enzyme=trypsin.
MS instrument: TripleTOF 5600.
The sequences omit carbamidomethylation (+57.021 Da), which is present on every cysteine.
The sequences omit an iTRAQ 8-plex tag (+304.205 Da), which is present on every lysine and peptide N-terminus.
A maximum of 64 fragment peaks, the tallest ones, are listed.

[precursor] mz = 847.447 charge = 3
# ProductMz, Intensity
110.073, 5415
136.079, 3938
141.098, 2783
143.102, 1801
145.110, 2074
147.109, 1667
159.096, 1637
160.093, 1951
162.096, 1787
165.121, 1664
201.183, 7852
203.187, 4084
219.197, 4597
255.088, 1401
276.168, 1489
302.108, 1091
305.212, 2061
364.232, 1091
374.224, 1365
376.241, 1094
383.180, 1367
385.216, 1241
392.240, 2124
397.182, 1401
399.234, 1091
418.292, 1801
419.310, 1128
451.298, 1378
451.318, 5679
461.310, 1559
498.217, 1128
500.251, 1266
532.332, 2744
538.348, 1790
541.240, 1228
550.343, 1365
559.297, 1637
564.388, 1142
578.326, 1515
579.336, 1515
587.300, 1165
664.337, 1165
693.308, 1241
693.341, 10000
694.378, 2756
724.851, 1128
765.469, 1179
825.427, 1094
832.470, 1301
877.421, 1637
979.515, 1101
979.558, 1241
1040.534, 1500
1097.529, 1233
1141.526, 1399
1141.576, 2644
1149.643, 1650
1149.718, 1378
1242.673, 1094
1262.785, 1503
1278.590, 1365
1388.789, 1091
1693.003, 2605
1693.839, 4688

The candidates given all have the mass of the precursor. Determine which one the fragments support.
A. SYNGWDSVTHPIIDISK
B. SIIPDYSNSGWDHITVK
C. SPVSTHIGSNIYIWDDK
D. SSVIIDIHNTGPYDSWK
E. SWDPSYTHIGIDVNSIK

E; SWDPSYTHIGIDVNSIK. Tally of matched b and y ions: 3 for A, 3 for B, 2 for C, 2 for D and 11 for E.

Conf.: 99%
Peak annotations:
mz,ion
451.318,y1
564.388,y2
765.469,y4
979.558,y6
1149.643,y8
832.470,y12++
392.240,b1
578.326,b2
693.341,b3
877.421,b5
1141.526,b7
1278.590,b8
724.851,b10++
110.073,imm. H